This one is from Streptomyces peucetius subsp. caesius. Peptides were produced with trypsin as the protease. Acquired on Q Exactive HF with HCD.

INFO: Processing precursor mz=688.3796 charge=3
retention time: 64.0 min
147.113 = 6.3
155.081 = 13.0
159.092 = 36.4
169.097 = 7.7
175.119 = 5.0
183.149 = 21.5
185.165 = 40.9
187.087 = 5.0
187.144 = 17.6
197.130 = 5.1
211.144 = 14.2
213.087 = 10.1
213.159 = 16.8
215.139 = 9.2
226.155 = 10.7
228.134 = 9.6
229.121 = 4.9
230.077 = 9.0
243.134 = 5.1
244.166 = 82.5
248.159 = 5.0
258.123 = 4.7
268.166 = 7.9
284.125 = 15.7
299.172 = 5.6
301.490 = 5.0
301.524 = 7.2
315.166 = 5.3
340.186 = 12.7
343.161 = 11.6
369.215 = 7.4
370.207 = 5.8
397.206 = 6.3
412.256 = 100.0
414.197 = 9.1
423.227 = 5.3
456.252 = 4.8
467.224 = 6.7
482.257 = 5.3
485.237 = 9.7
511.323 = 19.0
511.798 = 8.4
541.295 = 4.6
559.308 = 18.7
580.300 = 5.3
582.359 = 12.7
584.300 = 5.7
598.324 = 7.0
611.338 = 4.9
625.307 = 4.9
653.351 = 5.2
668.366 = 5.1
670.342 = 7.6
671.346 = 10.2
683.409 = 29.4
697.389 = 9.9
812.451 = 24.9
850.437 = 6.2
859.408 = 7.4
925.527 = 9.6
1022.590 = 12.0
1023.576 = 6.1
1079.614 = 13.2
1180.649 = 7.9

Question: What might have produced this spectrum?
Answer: VLDGGLAAWTGPLETAVPAPK
How sure: 99%

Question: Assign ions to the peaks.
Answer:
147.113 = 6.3 y_1+
155.081 = 13.0 internal GP
159.092 = 36.4 W immonium
169.097 = 7.7 internal PA
175.119 = 5.0 ?
183.149 = 21.5 internal PL-CO
185.165 = 40.9 a_2+
187.087 = 5.0 ?
187.144 = 17.6 ?
197.130 = 5.1 internal VP
211.144 = 14.2 internal PL
213.087 = 10.1 ?
213.159 = 16.8 b_2+
215.139 = 9.2 internal LE-CO
226.155 = 10.7 y_2-H2O+
228.134 = 9.6 internal GGL
229.121 = 4.9 internal LD
230.077 = 9.0 internal DGG
243.134 = 5.1 internal LE
244.166 = 82.5 y_2+
248.159 = 5.0 ?
258.123 = 4.7 internal AW
268.166 = 7.9 internal GPL
284.125 = 15.7 ?
299.172 = 5.6 internal GGLA
301.490 = 5.0 ?
301.524 = 7.2 ?
315.166 = 5.3 ?
340.186 = 12.7 internal PLE
343.161 = 11.6 internal LDGG
369.215 = 7.4 internal TGPL
370.207 = 5.8 ?
397.206 = 6.3 internal GPLE
412.256 = 100.0 y_4+
414.197 = 9.1 ?
423.227 = 5.3 ?
456.252 = 4.8 ?
467.224 = 6.7 ?
482.257 = 5.3 ?
485.237 = 9.7 ?
511.323 = 19.0 y_5+
511.798 = 8.4 y_10++
541.295 = 4.6 ?
559.308 = 18.7 ?
580.300 = 5.3 ?
582.359 = 12.7 y_6+
584.300 = 5.7 ?
598.324 = 7.0 ?
611.338 = 4.9 internal PLETAV
625.307 = 4.9 ?
653.351 = 5.2 ?
668.366 = 5.1 ?
670.342 = 7.6 ?
671.346 = 10.2 ?
683.409 = 29.4 y_7+
697.389 = 9.9 b_8+
812.451 = 24.9 y_8+
850.437 = 6.2 ?
859.408 = 7.4 ?
925.527 = 9.6 y_9+
1022.590 = 12.0 y_10+
1023.576 = 6.1 ?
1079.614 = 13.2 y_11+
1180.649 = 7.9 y_12+

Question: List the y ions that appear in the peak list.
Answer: y1, y2, y4, y5, y6, y7, y8, y9, y10, y11 and y12.

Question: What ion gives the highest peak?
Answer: m/z 412.256 represents y_4+, namely the last 4 residues (PAPK), charge 1+.

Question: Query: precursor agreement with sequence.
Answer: +3.4 ppm, based on a calculated m/z of 688.3772.